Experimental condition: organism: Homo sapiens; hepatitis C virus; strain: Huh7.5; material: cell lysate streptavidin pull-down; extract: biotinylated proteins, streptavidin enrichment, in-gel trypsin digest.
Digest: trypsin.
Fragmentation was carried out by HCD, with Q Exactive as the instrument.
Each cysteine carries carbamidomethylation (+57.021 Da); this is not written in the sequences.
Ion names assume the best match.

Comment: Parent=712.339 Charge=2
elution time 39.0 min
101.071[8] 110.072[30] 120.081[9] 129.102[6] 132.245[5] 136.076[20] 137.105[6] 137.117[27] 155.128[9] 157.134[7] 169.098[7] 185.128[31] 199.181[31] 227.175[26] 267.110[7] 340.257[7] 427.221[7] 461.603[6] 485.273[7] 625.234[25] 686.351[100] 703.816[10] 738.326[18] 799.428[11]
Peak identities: 110.072 [imm H] | 136.076 [imm Y] | 185.128 [y1] | 267.110 [internal EH] | 625.234 [b5] | 686.351 [y6] | 703.816 [precursor-NH3^2] | 738.326 [b6] | 799.428 [y7]
Call: WGDEHIPGSPYR(+10) - 50%
Precursor neutral mass: 1422.663 Da